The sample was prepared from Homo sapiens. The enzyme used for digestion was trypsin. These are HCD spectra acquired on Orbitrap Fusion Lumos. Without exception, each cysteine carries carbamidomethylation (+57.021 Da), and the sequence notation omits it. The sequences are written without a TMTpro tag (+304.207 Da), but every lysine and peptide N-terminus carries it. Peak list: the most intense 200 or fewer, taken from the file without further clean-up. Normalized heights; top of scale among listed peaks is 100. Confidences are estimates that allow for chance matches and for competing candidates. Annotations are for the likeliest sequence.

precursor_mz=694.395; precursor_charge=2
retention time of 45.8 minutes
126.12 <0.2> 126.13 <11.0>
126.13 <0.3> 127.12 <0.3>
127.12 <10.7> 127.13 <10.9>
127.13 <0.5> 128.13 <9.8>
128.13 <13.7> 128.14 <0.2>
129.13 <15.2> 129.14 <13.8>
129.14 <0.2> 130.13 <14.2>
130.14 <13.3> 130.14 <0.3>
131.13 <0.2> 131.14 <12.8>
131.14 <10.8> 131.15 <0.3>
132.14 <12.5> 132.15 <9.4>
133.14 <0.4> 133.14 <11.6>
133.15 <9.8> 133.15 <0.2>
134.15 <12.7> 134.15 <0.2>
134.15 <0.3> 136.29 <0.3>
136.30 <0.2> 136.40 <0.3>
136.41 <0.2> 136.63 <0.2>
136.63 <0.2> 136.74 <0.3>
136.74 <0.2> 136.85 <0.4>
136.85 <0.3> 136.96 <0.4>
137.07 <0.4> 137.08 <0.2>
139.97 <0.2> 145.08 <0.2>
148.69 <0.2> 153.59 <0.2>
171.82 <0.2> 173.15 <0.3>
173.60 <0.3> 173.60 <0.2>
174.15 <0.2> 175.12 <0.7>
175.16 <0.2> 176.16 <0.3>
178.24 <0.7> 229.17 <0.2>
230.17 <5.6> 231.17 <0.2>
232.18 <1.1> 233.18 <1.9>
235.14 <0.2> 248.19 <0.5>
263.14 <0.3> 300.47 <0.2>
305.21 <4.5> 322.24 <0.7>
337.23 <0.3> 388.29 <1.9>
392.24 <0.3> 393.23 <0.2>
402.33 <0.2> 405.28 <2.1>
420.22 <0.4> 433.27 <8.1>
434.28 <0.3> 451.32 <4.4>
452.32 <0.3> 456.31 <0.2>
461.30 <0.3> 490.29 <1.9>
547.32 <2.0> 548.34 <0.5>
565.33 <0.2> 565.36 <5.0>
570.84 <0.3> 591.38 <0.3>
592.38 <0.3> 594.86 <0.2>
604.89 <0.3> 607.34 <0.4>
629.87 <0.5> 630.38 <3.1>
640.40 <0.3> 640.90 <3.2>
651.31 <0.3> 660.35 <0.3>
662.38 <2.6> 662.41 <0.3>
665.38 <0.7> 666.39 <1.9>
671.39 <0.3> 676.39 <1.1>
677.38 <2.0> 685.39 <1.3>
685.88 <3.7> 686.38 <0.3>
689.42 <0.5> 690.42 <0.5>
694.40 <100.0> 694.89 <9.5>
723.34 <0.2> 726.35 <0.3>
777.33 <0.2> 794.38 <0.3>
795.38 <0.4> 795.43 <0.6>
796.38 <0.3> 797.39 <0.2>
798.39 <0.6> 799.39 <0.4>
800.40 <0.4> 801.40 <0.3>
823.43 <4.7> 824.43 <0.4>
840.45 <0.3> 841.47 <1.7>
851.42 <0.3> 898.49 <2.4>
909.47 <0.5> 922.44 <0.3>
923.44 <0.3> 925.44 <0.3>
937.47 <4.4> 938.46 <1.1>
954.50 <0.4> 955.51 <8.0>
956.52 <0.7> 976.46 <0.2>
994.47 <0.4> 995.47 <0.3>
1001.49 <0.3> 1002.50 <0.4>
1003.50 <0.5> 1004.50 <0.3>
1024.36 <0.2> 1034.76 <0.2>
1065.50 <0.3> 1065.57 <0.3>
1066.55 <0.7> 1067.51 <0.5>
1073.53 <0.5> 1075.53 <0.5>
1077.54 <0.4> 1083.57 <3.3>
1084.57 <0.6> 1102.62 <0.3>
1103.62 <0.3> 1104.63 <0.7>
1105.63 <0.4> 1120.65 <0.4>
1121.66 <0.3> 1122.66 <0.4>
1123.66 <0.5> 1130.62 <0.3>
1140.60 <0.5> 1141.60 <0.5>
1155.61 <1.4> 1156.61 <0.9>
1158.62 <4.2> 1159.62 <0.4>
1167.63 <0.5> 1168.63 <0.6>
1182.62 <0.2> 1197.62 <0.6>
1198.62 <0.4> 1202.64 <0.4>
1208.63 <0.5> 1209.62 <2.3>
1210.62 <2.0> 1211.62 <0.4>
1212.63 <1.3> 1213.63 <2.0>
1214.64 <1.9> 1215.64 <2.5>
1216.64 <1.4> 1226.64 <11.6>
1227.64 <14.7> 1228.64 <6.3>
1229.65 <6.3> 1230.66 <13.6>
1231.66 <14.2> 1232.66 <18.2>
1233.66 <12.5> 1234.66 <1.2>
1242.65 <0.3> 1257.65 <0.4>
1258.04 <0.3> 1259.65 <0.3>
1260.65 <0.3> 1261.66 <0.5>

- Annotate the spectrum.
  451.32: y1
565.36: y2
841.47: y4
898.49: y5
955.51: y6
433.27: b1
490.29: b2
547.32: b3
823.43: b5
937.47: b6
548.34: y2-17
677.38: y3-17
405.28: a1
795.43: a5
909.47: a6
685.39: precursor-18(2+)
685.88: precursor-17(2+)
694.40: precursor(2+)
305.21: whole tag
126.12: tag reporter
126.13: tag reporter
126.13: tag reporter
127.12: tag reporter
127.12: tag reporter
127.13: tag reporter
127.13: tag reporter
128.13: tag reporter
128.13: tag reporter
128.14: tag reporter
129.13: tag reporter
129.14: tag reporter
129.14: tag reporter
130.13: tag reporter
130.14: tag reporter
130.14: tag reporter
131.13: tag reporter
131.14: tag reporter
131.14: tag reporter
131.15: tag reporter
132.14: tag reporter
132.15: tag reporter
133.14: tag reporter
133.14: tag reporter
133.15: tag reporter
133.15: tag reporter
134.15: tag reporter
134.15: tag reporter
134.15: tag reporter
434.28: b1 iso1
452.32: y1 iso1
686.38: precursor-17(2+) iso1
694.89: precursor(2+) iso1
824.43: b5 iso1
956.52: y6 iso1

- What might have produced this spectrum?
  1. QGGFENK (prob. 0.98)

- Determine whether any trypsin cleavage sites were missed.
  Zero missed sites.

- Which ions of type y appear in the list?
  y1, y2, y4, y5 and y6.

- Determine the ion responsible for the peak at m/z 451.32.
  The peak at m/z 451.32 comes from y1, that is, the last residue (K), charge 1+.